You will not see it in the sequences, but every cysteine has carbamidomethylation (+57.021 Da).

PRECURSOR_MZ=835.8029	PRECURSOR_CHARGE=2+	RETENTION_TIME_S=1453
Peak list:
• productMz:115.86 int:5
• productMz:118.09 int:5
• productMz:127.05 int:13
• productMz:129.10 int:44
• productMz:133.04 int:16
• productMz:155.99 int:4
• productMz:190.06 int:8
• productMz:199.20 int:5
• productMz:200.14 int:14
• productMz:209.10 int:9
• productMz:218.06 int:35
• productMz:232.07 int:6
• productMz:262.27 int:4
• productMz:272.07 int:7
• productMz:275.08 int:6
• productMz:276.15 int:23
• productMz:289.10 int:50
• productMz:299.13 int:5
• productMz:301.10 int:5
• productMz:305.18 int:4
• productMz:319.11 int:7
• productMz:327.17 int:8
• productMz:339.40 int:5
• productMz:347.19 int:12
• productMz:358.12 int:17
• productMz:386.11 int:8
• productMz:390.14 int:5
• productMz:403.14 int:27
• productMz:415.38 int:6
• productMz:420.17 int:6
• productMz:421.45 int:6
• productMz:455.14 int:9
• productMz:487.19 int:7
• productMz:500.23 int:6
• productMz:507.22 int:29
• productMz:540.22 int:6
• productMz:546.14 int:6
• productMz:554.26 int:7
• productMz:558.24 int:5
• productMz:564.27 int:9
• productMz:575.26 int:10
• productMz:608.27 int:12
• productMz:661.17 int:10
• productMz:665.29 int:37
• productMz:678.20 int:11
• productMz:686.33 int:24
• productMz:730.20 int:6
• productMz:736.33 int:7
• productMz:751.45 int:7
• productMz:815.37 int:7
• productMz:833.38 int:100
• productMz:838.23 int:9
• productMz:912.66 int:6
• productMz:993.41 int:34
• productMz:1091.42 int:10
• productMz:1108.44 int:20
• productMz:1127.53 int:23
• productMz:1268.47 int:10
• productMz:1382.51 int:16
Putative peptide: CGANCDCPAGTCAKE (confidence 99%)
Elemental formula: C61H99N21O26S4 | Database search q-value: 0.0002 | From protein: Uncharacterized protein (PHYPA_014087, A0A2K1JZL0)
Fragment matches:
m/z 276.15: y2
m/z 347.19: y3
m/z 507.22: y4
m/z 608.27: y5
m/z 665.29: y6
m/z 736.33: y7
m/z 833.38: y8
m/z 993.41: y9
m/z 1108.44: y10
m/z 1268.47: y11
m/z 1382.51: y12
m/z 218.06: b2
m/z 289.10: b3
m/z 403.14: b4
m/z 678.20: b6
m/z 838.23: b7
m/z 815.37: y8-H2O
m/z 386.11: b4-NH3
m/z 546.14: b5-NH3
m/z 661.17: b6-NH3
m/z 133.04: a1
m/z 190.06: a2
m/z 200.14: AK internal
m/z 232.07: CA internal
m/z 275.08: NC internal
m/z 301.10: GTC-H2O internal
m/z 319.11: GTC internal
m/z 327.17: PAGT internal
m/z 390.14: AGTC internal
m/z 487.19: PAGTC internal
m/z 558.24: PAGTCA internal

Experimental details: Protonema extracts; anti-GFP (GFP-Trap) immunoprecipitation of Citrine-tagged AARE; SDS-PAGE band excision or on-bead trypsin digestion, C18 StageTips; nanoLC-MS/MS on Orbitrap Q Exactive Plus; Mascot and MaxQuant label-free quantification. Recorded for this sample: organism: Physcomitrella patens. Digested with trypsin.